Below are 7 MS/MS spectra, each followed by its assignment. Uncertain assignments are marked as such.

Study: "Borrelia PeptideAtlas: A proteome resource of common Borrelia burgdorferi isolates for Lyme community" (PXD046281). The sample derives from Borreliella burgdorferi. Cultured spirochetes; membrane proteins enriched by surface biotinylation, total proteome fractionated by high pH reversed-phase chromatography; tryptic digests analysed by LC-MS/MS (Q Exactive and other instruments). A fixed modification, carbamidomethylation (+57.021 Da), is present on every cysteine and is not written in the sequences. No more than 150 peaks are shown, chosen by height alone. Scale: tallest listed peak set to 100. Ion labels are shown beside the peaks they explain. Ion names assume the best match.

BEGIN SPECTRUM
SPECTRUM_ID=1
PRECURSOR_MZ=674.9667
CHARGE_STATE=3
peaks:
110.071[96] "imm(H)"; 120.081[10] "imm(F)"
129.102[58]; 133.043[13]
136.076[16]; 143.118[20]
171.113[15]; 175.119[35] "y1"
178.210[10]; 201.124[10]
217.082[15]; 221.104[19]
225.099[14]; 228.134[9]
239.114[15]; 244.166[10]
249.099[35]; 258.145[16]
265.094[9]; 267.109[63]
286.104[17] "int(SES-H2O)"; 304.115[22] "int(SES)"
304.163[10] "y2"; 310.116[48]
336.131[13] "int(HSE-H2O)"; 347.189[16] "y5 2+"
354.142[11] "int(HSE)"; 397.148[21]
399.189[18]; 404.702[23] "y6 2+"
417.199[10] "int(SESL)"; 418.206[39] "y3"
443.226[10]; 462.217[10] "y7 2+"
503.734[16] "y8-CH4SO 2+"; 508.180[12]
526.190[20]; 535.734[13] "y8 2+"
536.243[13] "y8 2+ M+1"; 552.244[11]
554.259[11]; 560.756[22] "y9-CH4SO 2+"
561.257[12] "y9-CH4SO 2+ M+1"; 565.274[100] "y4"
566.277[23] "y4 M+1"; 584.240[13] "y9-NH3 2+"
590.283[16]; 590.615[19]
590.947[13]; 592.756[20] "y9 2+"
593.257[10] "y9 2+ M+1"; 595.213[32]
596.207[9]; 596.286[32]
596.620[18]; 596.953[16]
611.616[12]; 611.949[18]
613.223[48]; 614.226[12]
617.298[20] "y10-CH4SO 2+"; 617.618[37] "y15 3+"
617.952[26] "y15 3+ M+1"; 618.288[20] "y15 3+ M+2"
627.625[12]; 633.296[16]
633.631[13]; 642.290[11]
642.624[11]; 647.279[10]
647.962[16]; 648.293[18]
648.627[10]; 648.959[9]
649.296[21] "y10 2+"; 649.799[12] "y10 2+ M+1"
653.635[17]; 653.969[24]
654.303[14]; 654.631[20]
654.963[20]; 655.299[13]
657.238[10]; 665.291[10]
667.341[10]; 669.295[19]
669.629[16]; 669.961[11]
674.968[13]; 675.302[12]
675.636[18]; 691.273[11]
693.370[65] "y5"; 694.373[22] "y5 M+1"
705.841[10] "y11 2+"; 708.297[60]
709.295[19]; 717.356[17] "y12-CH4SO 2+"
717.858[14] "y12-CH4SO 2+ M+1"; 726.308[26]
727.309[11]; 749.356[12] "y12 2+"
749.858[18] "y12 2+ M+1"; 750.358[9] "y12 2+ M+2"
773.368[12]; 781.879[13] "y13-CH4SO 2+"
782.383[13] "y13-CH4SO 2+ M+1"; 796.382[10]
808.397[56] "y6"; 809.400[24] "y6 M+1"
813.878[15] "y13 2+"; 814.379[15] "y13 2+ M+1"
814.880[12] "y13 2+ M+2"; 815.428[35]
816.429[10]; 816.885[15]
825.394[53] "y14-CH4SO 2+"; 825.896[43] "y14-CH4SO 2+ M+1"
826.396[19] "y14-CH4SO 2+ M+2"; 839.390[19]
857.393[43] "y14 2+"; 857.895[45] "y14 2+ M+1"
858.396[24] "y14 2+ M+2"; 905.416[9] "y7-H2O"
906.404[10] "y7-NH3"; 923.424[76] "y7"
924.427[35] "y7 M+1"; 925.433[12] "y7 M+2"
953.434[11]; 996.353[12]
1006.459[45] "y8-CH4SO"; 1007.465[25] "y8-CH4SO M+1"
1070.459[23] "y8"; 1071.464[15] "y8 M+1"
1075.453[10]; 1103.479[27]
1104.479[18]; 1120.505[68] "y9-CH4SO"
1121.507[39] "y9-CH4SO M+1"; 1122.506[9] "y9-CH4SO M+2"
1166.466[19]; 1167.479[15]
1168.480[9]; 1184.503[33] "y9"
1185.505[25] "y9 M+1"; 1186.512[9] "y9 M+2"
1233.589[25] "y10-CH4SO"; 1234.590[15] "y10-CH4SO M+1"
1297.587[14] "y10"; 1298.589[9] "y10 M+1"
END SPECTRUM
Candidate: [Acetyl]-EHSESLLNM[Oxidation]DDKFNER picked at isotope +1 (99%)
Monoisotopic mass: 2020.8796 Da

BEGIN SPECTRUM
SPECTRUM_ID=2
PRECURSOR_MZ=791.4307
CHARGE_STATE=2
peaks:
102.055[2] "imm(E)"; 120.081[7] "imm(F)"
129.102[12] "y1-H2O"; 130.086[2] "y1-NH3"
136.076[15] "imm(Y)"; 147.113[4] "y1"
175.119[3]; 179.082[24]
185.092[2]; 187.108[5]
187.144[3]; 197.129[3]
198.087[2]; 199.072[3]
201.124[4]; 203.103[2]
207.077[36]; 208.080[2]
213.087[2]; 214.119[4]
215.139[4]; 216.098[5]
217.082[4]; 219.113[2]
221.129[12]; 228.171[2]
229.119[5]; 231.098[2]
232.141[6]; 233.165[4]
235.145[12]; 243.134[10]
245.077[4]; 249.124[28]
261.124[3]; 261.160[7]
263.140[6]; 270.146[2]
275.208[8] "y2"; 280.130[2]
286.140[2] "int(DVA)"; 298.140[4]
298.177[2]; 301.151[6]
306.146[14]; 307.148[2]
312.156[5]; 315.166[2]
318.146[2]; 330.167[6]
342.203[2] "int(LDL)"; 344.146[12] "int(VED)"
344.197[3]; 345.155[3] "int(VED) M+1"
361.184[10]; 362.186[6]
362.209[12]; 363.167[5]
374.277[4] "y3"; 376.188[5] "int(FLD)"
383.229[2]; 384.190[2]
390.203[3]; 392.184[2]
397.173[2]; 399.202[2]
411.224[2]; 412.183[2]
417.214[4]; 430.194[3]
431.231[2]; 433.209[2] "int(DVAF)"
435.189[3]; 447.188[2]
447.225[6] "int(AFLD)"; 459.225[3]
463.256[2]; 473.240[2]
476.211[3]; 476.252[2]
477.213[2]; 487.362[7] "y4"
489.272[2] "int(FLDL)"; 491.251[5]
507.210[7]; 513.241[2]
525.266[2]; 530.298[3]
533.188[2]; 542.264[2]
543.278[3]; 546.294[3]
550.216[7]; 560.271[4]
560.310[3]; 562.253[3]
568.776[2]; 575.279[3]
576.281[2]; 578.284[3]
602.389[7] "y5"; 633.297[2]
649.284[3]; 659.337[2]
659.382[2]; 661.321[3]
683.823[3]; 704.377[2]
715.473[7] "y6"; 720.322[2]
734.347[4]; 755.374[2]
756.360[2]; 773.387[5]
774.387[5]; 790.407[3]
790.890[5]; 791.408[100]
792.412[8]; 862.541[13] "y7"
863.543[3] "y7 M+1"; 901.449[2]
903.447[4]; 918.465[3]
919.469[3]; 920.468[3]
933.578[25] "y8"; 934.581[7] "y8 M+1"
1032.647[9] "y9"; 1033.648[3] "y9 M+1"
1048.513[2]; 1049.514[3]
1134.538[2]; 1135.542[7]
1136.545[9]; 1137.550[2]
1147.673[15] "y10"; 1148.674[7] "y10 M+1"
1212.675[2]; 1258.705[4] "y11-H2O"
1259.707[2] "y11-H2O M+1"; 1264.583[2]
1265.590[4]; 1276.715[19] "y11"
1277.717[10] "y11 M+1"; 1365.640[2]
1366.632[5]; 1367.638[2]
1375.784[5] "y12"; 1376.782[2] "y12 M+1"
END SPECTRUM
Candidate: [Acetyl]-YVEDVAFLDLVKK picked at isotope +1 (99%)
Monoisotopic mass: 1579.8498 Da

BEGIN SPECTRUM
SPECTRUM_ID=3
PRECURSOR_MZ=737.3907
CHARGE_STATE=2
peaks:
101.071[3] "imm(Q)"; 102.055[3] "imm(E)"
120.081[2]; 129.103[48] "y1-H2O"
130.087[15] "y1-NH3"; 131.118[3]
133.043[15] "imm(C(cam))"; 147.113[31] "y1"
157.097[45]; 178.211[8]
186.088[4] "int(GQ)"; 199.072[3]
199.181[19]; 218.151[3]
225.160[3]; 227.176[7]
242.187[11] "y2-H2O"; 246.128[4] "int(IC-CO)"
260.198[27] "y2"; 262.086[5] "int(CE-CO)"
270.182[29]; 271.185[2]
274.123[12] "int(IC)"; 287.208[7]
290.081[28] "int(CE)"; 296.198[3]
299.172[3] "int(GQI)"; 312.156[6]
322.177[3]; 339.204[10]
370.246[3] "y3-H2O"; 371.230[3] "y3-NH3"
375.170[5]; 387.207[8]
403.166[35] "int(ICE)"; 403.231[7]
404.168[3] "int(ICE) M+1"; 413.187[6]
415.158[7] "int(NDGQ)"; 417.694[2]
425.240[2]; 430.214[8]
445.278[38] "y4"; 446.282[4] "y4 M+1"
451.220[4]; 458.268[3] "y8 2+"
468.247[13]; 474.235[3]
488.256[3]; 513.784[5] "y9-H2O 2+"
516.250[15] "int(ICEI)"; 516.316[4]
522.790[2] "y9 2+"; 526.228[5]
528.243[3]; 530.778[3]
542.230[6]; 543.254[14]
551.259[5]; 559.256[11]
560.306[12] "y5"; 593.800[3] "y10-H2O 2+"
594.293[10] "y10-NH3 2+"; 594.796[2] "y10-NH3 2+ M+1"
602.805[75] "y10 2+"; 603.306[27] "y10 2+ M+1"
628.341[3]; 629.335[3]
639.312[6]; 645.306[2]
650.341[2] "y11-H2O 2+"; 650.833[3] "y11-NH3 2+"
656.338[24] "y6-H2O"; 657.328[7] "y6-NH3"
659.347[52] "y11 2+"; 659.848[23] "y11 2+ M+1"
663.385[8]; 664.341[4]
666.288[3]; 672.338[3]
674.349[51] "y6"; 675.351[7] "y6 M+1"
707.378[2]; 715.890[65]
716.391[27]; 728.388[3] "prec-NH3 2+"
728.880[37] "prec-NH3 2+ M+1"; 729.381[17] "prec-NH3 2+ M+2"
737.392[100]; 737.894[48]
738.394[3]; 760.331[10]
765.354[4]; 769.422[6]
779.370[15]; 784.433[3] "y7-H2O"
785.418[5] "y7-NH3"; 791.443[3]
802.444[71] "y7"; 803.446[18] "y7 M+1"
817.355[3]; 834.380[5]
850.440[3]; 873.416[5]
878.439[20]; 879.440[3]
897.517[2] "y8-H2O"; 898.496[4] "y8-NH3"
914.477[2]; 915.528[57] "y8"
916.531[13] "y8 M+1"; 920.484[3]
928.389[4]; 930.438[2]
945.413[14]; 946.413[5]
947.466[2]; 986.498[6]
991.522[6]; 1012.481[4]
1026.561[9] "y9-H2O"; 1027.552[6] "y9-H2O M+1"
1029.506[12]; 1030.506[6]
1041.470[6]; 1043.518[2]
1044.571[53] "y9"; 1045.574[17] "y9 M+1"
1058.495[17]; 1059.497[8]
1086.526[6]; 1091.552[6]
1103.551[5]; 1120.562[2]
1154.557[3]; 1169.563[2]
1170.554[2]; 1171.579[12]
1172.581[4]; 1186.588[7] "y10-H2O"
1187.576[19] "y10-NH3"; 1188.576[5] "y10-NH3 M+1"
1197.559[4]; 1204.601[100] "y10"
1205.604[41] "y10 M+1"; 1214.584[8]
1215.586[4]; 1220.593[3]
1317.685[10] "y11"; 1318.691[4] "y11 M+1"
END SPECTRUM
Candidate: [Acetyl]-LICEIKNDGQIK picked at isotope +1 (90%)
Monoisotopic mass: 1471.7705 Da

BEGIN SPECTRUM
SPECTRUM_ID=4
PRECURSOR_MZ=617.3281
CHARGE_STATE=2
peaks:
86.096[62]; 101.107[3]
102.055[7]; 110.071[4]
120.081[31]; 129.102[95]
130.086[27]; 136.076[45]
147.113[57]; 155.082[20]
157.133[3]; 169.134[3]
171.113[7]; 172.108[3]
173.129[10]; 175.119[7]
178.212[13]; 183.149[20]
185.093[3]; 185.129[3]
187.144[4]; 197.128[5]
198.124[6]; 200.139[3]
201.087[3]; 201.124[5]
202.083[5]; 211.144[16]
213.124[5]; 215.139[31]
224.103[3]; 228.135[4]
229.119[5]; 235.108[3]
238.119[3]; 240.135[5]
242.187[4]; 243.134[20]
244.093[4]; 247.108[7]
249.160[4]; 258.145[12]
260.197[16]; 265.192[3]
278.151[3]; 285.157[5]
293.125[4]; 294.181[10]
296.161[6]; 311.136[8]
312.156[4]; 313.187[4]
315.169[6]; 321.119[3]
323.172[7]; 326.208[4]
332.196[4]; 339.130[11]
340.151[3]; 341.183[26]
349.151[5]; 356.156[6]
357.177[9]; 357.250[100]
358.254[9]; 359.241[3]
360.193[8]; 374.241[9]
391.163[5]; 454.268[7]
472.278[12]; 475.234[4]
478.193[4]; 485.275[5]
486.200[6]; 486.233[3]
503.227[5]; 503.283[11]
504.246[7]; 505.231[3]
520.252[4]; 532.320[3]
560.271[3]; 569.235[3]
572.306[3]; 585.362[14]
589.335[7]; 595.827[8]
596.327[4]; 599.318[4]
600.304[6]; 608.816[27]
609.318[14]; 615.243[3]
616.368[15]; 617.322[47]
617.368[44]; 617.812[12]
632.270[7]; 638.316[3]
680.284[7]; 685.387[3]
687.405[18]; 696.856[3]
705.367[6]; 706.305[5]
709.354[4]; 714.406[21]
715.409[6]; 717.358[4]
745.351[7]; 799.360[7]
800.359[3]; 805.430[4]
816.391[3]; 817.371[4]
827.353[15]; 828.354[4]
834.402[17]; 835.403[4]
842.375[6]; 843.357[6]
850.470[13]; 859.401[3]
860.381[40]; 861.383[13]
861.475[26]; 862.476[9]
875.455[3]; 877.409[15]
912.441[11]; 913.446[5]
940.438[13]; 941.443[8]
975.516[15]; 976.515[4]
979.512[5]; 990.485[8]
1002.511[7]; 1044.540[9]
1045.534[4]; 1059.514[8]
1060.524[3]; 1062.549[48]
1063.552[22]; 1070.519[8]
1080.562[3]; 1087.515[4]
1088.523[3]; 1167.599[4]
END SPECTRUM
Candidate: unknown

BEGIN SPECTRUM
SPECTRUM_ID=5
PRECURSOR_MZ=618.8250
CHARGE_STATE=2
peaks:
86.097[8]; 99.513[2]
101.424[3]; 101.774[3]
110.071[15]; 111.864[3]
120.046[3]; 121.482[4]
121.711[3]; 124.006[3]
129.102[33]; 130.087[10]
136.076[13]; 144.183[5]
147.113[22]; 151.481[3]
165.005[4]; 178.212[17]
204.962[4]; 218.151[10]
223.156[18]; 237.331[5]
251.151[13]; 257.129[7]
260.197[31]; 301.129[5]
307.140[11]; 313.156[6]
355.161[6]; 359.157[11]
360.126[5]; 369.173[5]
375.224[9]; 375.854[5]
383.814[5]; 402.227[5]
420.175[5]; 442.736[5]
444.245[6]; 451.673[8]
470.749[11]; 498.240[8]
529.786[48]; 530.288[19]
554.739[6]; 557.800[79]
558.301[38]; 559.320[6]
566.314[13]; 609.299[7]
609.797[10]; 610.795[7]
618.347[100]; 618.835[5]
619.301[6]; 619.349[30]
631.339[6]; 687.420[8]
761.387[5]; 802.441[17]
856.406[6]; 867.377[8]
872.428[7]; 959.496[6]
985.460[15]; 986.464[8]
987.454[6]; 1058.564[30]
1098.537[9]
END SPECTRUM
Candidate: no reliable match

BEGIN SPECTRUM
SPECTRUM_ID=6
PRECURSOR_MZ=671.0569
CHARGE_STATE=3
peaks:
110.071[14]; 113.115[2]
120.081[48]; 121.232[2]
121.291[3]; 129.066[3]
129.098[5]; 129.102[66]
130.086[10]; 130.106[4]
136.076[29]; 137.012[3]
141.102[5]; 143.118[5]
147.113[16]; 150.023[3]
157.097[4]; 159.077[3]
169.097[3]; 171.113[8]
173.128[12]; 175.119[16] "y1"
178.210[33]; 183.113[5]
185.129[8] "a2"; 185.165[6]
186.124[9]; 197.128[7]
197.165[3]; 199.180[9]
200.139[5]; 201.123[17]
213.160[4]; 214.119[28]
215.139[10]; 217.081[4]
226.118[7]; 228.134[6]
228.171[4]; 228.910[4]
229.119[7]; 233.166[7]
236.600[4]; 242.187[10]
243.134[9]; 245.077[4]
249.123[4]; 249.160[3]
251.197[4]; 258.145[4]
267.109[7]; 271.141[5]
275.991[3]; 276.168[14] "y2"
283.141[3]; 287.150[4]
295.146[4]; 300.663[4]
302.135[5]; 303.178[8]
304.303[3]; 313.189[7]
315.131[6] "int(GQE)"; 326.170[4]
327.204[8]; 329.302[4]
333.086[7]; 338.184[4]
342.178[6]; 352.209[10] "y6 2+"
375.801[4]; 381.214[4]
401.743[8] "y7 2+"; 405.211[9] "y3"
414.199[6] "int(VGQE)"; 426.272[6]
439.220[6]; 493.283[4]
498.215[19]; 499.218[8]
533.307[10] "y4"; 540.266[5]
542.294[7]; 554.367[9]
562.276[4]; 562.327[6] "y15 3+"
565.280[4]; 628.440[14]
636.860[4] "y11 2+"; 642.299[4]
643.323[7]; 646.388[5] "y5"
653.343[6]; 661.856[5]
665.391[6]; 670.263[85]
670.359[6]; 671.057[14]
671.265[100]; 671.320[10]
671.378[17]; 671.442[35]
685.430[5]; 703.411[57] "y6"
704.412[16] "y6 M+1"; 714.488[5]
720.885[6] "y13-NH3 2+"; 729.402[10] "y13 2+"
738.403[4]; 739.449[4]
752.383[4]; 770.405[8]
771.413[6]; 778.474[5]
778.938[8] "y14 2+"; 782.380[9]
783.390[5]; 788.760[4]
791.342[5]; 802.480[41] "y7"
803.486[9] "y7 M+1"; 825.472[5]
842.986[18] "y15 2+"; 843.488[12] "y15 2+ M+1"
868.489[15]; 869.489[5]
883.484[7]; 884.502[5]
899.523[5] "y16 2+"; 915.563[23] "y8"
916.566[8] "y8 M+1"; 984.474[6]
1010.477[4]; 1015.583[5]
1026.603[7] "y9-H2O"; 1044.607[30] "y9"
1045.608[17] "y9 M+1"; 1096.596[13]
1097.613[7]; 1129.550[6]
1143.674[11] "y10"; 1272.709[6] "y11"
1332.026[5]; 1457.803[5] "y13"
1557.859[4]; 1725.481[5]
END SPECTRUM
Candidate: [Acetyl]-GIIKVGQEVEIVGIKETR picked at isotope +1 (99%)
Monoisotopic mass: 2009.1521 Da

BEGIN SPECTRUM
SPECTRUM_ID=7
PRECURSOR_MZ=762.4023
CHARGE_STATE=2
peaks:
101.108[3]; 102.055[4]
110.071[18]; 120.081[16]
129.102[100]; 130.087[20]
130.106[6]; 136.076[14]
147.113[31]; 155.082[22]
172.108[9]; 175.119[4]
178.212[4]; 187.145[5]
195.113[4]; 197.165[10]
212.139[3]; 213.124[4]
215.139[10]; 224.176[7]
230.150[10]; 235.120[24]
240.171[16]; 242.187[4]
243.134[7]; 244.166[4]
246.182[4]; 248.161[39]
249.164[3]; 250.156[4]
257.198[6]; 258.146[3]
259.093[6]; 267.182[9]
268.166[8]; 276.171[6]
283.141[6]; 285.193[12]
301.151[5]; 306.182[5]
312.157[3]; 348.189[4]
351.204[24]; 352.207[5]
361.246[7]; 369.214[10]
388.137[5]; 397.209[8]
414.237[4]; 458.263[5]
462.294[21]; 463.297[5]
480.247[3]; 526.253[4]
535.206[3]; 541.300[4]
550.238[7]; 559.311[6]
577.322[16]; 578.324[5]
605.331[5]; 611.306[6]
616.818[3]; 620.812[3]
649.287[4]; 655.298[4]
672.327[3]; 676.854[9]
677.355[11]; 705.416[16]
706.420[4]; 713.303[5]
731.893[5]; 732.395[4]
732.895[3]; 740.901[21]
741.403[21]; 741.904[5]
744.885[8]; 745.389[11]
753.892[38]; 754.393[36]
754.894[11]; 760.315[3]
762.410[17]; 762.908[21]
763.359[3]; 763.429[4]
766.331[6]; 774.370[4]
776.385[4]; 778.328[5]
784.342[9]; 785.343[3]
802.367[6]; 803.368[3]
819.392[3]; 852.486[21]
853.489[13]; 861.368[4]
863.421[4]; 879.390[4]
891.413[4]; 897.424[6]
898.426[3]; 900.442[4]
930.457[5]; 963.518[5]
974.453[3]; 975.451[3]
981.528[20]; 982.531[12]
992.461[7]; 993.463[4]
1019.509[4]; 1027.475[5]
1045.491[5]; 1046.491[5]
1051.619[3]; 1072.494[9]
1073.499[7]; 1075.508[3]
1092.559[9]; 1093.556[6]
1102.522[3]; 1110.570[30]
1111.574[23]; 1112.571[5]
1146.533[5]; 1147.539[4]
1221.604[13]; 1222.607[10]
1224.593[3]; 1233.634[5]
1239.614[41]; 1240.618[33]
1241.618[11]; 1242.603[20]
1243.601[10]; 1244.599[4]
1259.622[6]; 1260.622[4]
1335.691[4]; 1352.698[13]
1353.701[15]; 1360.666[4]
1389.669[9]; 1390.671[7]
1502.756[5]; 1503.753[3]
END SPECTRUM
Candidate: no confident match